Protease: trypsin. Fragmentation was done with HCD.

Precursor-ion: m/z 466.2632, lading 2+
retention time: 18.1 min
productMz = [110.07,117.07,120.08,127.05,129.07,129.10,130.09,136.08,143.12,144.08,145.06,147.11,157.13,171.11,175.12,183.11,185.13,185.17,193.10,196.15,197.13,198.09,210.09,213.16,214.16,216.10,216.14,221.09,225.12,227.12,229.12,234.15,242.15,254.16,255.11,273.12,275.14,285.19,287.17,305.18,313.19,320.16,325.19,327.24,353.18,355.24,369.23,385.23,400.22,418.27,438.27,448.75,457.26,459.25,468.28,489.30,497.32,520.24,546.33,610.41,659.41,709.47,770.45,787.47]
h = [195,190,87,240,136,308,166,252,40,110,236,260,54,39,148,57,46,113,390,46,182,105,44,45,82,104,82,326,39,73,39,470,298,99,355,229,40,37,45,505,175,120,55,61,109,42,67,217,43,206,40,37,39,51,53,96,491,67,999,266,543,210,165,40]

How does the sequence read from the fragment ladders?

Precursor record: m/z 466.2632 | charge 2+ | neutral mass 930.512 Da.

y series read C-terminus first; origin at water plus a proton (19.018):
y1 147.11: +128.09 = K
y2 234.15: +87.04 = S
y3 305.18: +71.03 = A
y4 418.27: +113.09 = L/I
y5 489.30: +71.03 = A
y6 546.33: +57.03 = G
y7 659.41: +113.08 = L/I
y8 787.47: +128.06 = Q
Between the last y ion and the whole peptide (MH+): 144.05 = a gap, perhaps G + S

Stepping through the b ions from the N-terminus, beginning from a proton (1.007):
b2 145.06: +144.05 = a gap, perhaps G + S
b3 273.12: +128.06 = Q

Sequence with mass gaps: <144.05>QLGALASK. Read L as L or I.

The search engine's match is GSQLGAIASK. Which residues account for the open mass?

144.05 = GS (calculated 144.053)
The peptide's calculated mass is 930.513 Da.

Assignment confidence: 99%
Explained peaks: 546.33 (y6), 659.41 (y7), 305.18 (y3), 234.15 (y2), 255.11 (b3-H2O), 129.10 (y1-H2O), 242.15 (int. QL), 147.11 (y1), 127.05 (b2-H2O), 145.06 (b2), 273.12 (b3), 385.23 (y8-H2O++), 418.27 (y4), 117.07 (a2), 313.19 (int. GAIA), 130.09 (y1-NH3), 770.45 (y8-NH3), 129.07 (int. GA), 198.09 (int. SQ-H2O), 216.10 (int. SQ), 489.30 (y5), 216.14 (y2-H2O), 214.16 (int. QL-CO), 157.13 (int. AI-CO), 185.13 (int. AI), 287.17 (y3-H2O), 787.47 (y8), 143.12 (int. LG-CO), 171.11 (int. LG), 457.26 (p-H2O++)